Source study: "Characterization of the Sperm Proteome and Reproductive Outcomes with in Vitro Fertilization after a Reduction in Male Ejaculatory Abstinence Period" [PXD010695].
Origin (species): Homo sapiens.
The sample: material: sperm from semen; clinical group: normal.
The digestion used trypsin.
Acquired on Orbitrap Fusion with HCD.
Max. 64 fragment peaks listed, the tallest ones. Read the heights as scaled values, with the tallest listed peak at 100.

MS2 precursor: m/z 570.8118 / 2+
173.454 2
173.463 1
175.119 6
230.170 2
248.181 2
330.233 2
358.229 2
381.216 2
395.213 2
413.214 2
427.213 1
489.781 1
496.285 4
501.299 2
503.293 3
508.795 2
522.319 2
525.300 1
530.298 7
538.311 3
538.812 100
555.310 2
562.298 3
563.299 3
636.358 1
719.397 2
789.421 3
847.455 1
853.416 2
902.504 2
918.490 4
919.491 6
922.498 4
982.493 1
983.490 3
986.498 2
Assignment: [+229.1629]-QM[+15.9949]NPHIR
Reliability: 90%
Calculated mass: 1139.6073 Da
Mass error: +1.6 ppm
Backbone bonds with an ion: 5 of 6
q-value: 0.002
Neutral mass: 1139.609 Da
Peak annotations: {"y1": 175.119, "y4": 522.319, "y5": 636.358, "b1": 358.229, "b5": 853.416, "b5^2": 427.213, "y6-64": 719.397, "b3-64": 555.310, "b5-64": 789.421, "b6-64": 902.504, "a1": 330.233, "precursor-64^2": 538.812, "precursor-17^2": 562.298, "whole tag": 230.170}